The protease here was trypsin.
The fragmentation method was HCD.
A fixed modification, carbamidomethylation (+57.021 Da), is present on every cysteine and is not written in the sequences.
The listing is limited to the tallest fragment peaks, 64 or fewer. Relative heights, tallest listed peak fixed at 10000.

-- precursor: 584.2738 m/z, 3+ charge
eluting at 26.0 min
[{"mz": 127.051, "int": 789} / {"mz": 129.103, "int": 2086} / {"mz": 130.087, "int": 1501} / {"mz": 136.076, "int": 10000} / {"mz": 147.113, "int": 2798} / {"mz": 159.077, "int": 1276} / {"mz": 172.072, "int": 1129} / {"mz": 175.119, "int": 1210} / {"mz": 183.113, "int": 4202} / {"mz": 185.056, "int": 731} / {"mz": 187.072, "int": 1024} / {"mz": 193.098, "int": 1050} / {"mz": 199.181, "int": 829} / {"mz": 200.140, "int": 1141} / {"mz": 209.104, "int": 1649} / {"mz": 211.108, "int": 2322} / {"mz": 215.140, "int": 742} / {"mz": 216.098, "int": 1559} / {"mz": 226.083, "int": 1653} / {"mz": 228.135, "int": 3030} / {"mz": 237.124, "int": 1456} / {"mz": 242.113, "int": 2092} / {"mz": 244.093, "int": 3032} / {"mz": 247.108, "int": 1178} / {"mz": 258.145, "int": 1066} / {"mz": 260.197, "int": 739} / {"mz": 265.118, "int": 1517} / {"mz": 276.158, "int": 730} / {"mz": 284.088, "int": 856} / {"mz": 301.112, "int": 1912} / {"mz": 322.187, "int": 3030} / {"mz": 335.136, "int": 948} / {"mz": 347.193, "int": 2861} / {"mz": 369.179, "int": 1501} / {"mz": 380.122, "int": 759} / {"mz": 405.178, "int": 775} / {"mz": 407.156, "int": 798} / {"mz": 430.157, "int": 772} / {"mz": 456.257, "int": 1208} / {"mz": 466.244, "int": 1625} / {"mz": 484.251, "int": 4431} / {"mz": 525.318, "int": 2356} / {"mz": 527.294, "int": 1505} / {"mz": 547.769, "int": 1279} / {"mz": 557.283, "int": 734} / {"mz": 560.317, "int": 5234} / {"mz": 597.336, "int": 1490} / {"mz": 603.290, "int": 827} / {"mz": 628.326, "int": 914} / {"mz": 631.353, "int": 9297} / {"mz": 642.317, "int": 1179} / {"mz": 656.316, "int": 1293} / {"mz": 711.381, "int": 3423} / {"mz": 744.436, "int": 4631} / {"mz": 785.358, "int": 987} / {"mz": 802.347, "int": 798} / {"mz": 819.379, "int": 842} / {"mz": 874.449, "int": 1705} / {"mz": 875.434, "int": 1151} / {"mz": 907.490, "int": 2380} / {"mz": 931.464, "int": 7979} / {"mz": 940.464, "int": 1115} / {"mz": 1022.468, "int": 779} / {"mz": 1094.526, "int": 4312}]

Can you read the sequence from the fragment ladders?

Precursor: m/z 584.2738; charge: 3+; neutral mass: 1749.800 Da.

With water plus a proton (19.018) as the starting point, the y ladder from the C-terminus reads:
y1 147.113: +128.095 = K
y2 276.158: +129.045 = E
y3 347.193: +71.035 = A
y4 484.251: +137.058 = H
y5 597.336: +113.085 = L/I
y6 711.381: +114.045 = N
y7 874.449: +163.068 = Y
y8 931.464: +57.015 = G
y9 1094.526: +163.062 = Y
Remaining mass between the last y ion and MH+: 656.28 = a stretch that the mass alone does not identify

These steps get as far as [656.28 Da]YGYNLHAEK, leaving the gaps open. Any L could be I.

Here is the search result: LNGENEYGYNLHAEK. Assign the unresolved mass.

LNGENE weighs 656.277, for the gap of 656.28.
Peptide mass: 1749.796 Da (calculated).

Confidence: 99%
Peaks accounted for: 147.113 (y1), 276.158 (y2), 347.193 (y3), 484.251 (y4), 597.336 (y5), 711.381 (y6), 874.449 (y7), 931.464 (y8), 1094.526 (y9), 547.769 (y9^2), 228.135 (b2), 129.103 (y1-H2O), 130.087 (y1-NH3), 258.145 (y2-H2O), 466.244 (y4-H2O), 603.290 (y10-H2O^2), 211.108 (b2-NH3), 802.347 (b7-H2O), 200.140 (a2), 159.077 (int(GE-CO)), 172.072 (int(NG)), 187.072 (int(GE)), 209.104 (int(HA)), 216.098 (int(EN-CO)), 226.083 (int(EN-H2O)), 244.093 (int(EN)), 322.187 (int(LHA)), 335.136 (int(GYN)), 407.156 (int(NEY)), 430.157 (int(GENE)), 136.076 (Imm-Y)